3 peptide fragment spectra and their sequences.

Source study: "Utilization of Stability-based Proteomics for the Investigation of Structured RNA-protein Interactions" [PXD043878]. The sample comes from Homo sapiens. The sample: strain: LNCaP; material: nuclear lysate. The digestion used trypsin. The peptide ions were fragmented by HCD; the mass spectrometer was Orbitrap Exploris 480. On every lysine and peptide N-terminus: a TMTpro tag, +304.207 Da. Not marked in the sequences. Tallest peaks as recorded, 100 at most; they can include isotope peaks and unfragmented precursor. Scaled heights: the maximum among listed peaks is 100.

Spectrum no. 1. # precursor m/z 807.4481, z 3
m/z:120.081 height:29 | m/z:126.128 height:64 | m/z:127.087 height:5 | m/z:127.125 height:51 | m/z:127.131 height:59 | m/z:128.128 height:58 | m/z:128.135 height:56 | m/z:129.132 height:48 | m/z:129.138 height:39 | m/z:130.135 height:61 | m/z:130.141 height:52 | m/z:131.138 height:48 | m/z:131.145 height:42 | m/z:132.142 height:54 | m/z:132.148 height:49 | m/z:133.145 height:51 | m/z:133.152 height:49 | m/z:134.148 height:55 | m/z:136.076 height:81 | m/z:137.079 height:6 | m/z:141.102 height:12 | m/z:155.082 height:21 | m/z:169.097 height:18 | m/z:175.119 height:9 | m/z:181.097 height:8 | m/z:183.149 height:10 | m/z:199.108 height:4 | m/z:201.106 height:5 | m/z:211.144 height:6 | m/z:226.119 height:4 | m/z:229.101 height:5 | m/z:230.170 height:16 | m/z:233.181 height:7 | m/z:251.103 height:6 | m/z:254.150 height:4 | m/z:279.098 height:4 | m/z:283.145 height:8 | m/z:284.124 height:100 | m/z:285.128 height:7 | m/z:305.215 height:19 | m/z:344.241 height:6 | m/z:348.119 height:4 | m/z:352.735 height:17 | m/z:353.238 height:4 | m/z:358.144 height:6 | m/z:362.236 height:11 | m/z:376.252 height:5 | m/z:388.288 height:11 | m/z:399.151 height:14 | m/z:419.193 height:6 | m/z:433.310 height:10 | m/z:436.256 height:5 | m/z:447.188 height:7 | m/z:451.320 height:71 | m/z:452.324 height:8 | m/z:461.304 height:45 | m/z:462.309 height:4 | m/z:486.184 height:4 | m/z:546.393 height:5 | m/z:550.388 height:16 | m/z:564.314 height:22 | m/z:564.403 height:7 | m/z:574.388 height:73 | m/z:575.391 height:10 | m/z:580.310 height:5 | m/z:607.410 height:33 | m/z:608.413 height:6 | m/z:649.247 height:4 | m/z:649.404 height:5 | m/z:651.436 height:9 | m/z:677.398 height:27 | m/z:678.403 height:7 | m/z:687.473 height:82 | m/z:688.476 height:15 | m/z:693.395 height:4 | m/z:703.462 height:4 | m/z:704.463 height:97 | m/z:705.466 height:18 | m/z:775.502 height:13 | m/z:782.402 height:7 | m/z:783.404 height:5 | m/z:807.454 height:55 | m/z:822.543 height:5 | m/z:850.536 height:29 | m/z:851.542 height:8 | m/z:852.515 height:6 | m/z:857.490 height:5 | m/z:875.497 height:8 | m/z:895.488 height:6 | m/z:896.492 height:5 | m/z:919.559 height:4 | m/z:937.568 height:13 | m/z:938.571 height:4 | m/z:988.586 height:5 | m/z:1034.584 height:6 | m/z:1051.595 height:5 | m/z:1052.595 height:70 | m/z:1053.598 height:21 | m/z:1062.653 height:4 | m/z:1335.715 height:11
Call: GVILYSDPADYFAPGVK (confidence 0.99)
Fragment matches:
120.08 Imm-F
126.13 reporter ion
127.09 int PG-CO
127.13 reporter ion
127.13 reporter ion
128.13 reporter ion
128.14 reporter ion
129.13 reporter ion
129.14 reporter ion
130.14 reporter ion
130.14 reporter ion
131.14 reporter ion
131.15 reporter ion
132.14 reporter ion
132.15 reporter ion
133.15 reporter ion
133.15 reporter ion
134.15 reporter ion
136.08 Imm-Y
137.08 Imm-Y isotope
141.10 int PA-CO
155.08 int PG
169.10 int PA
226.12 int APG
251.10 int YS
254.15 int PGV
279.10 int DY
284.12 int DPA
285.13 int DPA isotope
305.22 tag ion
352.74 y4 2+
353.24 y4 2+ isotope
362.24 b1
399.15 int DPAD
433.31 a2
447.19 int PADY
451.32 y1
452.32 y1 isotope
461.30 b2
462.31 b2 isotope
546.39 a3
550.39 y2
574.39 b3
575.39 b3 isotope
607.41 y3
608.41 y3 isotope
687.47 b4
688.48 b4 isotope
704.46 y4
705.47 y4 isotope
775.50 y5
807.45 parent 3+
822.54 a5
850.54 b5
851.54 b5 isotope
919.56 b6-H2O
937.57 b6
938.57 b6 isotope
1034.58 b7-H2O
1052.60 b7
1053.60 b7 isotope
1335.72 b10

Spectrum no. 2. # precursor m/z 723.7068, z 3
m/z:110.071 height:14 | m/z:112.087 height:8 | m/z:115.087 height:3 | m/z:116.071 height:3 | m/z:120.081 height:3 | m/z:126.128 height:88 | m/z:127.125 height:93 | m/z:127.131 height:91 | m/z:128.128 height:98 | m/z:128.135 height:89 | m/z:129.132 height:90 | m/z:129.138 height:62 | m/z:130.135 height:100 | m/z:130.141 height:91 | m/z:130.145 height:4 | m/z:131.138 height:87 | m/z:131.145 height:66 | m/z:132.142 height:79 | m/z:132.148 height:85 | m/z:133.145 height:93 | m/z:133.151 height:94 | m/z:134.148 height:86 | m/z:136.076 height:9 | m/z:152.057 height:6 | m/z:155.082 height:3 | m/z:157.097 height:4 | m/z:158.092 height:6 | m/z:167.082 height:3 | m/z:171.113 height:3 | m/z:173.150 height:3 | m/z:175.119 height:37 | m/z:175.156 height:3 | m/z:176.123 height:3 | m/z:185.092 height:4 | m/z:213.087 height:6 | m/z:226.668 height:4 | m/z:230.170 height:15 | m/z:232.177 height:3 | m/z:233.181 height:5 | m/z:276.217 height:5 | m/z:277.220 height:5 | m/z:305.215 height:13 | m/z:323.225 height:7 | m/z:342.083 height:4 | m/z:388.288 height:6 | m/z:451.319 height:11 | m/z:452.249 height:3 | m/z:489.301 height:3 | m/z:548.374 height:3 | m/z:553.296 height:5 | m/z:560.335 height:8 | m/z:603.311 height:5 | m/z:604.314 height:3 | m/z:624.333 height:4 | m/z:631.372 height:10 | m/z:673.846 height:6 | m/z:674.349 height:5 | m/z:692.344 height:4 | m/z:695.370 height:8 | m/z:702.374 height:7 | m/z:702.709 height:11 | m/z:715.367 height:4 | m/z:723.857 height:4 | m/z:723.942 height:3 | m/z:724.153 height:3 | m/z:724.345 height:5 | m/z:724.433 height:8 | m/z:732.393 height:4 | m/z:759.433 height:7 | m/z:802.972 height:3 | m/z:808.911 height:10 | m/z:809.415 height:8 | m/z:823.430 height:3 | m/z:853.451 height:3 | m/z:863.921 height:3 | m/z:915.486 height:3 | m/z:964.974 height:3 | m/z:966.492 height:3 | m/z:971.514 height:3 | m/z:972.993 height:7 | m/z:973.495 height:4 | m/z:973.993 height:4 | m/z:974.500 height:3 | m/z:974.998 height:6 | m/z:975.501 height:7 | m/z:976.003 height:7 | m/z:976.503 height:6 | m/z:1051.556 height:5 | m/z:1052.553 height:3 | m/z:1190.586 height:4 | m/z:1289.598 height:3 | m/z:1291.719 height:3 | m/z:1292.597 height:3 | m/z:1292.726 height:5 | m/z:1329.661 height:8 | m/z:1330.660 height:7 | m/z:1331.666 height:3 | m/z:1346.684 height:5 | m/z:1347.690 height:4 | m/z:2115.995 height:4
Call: M[Oxidation]TAAQPSETTVGNMVRR (confidence 0.99)
Fragment matches:
112.09 Imm-R-NH3
126.13 reporter ion
127.13 reporter ion
127.13 reporter ion
128.13 reporter ion
128.14 reporter ion
129.13 reporter ion
129.14 reporter ion
130.14 reporter ion
130.14 reporter ion
130.15 reporter ion
131.14 reporter ion
131.15 reporter ion
132.14 reporter ion
132.15 reporter ion
133.15 reporter ion
133.15 reporter ion
134.15 reporter ion
158.09 y1-NH3
175.12 y1
176.12 y1 isotope
305.22 tag ion
452.25 b1
489.30 b2-CH4SO
553.30 b2
560.34 b3-CH4SO
624.33 b3
631.37 b4-CH4SO
673.85 y12 2+
674.35 y12 2+ isotope
695.37 b4
702.37 parent-CH4SO 3+
702.71 parent-CH4SO 3+ isotope
715.37 y6-NH3
732.39 y6
759.43 b5-CH4SO
808.91 y15 2+
809.42 y15 2+ isotope
823.43 b5
915.49 y8-NH3
1329.66 y12-NH3
1330.66 y12-NH3 isotope
1331.67 y12-NH3 2nd isotope
1346.68 y12
1347.69 y12 isotope

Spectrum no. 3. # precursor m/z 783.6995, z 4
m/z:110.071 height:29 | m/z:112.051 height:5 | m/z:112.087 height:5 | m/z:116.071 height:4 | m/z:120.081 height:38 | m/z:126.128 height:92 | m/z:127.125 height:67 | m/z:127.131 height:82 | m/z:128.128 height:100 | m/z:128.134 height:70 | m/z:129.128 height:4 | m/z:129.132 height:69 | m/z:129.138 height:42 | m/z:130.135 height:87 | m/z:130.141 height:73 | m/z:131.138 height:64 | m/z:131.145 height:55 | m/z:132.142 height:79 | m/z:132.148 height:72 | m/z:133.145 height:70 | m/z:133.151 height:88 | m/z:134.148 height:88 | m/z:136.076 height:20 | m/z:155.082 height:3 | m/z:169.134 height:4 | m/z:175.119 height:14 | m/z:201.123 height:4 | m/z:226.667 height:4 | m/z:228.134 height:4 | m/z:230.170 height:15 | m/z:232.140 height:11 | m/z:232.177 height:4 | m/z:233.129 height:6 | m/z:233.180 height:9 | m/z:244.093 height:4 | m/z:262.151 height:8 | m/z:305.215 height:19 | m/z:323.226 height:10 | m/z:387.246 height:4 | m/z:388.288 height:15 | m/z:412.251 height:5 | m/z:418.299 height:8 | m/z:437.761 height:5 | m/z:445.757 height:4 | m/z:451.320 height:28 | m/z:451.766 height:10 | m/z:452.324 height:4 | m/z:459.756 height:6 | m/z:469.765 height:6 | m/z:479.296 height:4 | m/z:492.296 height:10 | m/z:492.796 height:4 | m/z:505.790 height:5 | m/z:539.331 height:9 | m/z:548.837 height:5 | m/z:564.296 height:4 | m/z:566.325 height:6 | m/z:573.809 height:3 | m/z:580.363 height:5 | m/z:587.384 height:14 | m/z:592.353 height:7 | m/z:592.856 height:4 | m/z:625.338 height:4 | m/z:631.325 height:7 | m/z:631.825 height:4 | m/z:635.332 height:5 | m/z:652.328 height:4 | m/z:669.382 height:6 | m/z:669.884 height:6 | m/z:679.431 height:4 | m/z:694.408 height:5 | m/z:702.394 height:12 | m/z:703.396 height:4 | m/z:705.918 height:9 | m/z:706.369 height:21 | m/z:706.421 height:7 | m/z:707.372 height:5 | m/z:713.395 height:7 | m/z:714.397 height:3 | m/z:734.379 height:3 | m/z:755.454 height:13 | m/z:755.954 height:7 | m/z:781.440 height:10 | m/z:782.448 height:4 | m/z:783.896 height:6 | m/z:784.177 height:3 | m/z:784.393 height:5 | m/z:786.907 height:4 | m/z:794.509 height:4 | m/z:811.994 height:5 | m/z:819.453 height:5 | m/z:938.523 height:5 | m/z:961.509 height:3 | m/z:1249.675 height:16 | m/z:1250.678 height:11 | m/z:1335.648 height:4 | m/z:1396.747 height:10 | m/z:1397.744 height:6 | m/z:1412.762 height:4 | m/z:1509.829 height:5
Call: MKDLSLGGVLLFPVDDKESR (confidence 0.99)
Fragment matches:
112.09 Imm-R-NH3
120.08 Imm-F
126.13 reporter ion
127.13 reporter ion
127.13 reporter ion
128.13 reporter ion
128.13 reporter ion
129.13 reporter ion
129.13 reporter ion
129.14 reporter ion
130.14 reporter ion
130.14 reporter ion
131.14 reporter ion
131.15 reporter ion
132.14 reporter ion
132.15 reporter ion
133.15 reporter ion
133.15 reporter ion
134.15 reporter ion
175.12 y1
228.13 int LGG
262.15 y2
305.22 tag ion
412.25 y4 2+
469.77 y5 2+
492.30 b3 2+
492.80 b3 2+ isotope
548.84 b4 2+
592.35 b5 2+
592.86 b5 2+ isotope
625.34 y8 2+
705.92 b8 2+
706.42 b8 2+ isotope
755.45 b9 2+
755.95 b9 2+ isotope
811.99 b10 2+
938.52 y5
1249.68 y8
1250.68 y8 isotope
1396.75 y9
1397.74 y9 isotope
1509.83 y10